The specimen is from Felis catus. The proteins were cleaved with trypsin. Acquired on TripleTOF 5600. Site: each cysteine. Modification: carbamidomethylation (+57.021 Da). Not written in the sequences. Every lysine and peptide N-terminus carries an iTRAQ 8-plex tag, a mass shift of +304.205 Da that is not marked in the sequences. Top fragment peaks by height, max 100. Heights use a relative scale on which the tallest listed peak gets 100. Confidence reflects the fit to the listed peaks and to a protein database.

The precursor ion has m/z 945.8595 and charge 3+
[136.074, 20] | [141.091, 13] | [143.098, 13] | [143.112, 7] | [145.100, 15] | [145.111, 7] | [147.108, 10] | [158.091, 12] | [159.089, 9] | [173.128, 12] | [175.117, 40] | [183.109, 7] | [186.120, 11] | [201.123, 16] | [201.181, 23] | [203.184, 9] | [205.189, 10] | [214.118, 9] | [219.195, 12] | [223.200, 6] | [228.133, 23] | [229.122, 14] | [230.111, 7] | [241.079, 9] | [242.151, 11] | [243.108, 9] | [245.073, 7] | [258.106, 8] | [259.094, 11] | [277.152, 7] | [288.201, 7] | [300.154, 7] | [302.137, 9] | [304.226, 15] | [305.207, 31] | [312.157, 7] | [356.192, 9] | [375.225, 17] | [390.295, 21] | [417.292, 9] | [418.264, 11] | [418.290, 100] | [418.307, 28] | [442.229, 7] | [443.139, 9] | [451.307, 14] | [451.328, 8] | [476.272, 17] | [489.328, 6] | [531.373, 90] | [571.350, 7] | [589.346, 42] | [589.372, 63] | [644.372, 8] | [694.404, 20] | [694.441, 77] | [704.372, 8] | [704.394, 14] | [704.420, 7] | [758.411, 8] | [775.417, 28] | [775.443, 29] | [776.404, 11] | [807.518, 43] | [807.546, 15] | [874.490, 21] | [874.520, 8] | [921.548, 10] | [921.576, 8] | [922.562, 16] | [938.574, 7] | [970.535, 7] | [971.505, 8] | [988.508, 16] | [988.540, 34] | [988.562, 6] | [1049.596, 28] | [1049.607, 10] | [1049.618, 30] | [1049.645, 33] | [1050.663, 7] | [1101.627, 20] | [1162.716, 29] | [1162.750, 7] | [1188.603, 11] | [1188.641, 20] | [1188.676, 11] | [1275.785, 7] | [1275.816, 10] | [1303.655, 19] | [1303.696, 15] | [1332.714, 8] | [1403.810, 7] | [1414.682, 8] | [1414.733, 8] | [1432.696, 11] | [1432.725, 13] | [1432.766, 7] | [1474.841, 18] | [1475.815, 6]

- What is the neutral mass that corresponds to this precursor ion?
  By the relation M = (m/z − 1.00728) × 3, M is 2834.557 Da.

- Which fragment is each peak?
  y1+ +R 175.117, y2+ +L 288.201, y5+ +LTS 589.372, y6+ +D 704.394, y7+ +A 775.443, y8+ +V 874.490, y9+ +N 988.540, y10+ +L 1101.627, y11+ +S 1188.641, y12+ +D 1303.696, y13+ +E 1432.725, b1+ +I 418.290, b2+ +I 531.373, b3+ +Y 694.441, b4+ +L 807.518, b5+ +N 921.576, b6+ +Q 1049.618, b7+ +L 1162.716, b8+ +L 1275.785, y1-NH3+ 158.091, y5-H2O+ 571.350, y7-NH3+ 758.411, y9-H2O+ 970.535, y9-NH3+ 971.505, y13-H2O+ 1414.733, a1+ 390.295, SL-CO internal 173.128, SL internal 201.123, NV internal 214.118, LN internal 228.133, QE-CO internal 230.111, QL internal 242.151, NQ internal 243.108, ED internal 245.073, QE internal 258.106, IY internal 277.152, ADL internal 300.154, LNQ internal 356.192, imm(Y) 136.074

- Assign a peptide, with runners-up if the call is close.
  {"IIYLNQLLQEDSLNVADLTSLR": 0.99}

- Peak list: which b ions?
  b1, b2, b3, b4, b5, b6, b7 and b8.